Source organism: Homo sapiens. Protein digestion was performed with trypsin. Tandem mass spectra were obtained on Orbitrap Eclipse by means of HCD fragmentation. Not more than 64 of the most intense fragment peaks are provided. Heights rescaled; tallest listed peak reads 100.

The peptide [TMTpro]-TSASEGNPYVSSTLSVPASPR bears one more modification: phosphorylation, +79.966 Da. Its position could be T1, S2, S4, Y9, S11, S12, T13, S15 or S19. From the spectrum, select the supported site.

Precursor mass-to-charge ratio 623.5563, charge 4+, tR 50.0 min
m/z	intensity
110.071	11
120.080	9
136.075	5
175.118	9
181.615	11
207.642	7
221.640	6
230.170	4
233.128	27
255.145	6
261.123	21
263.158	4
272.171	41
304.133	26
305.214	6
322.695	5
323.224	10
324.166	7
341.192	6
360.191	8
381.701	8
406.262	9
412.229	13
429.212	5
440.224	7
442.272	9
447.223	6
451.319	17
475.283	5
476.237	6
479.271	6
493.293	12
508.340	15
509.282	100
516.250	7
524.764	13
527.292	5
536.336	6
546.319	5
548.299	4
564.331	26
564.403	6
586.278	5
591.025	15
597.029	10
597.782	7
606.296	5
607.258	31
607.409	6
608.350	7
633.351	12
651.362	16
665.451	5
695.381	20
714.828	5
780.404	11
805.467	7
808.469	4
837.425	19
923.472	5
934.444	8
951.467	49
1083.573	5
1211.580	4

There is a fit between y5^2 at 304.133 and y5 at 607.258 and S19, and none between y5^2 at 304.133 and y5 at 607.258 and S15. The ions y5^2 at 304.133 and y5 at 607.258 fit S19 and not T13. The signal assigned to y5^2 at 304.133 and y5 at 607.258 is compatible with S19 and not with S12. The modification resides on S19; written in full, [TMTpro]-TSASEGNPYVSSTLSVPAS[Phospho]PR.

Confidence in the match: very high
Marked peaks:
y1	175.118
y2	272.171
y5	607.258
y5^2	304.133
b1	406.262
b2	493.293
b3	564.331
b4	651.362
b5	780.404
b6	837.425
b7	951.467
b9	1211.580
y2-NH3	255.145
y3-H3PO4	341.192
y4-H3PO4	412.229
y5-H3PO4	509.282
y6-H3PO4	608.350
y7-H3PO4	695.381
y8-H3PO4	808.469
y11-H3PO4	1083.573
b2-H2O	475.283
b3-H2O	546.319
b4-H2O	633.351
b7-NH3	934.444
a3	536.336
a7	923.472
int(PY-CO)	233.128
int(PY)	261.123
int(PYV)	360.191
int(PYVS)	447.223
immonium Y	136.075
tag ion	305.214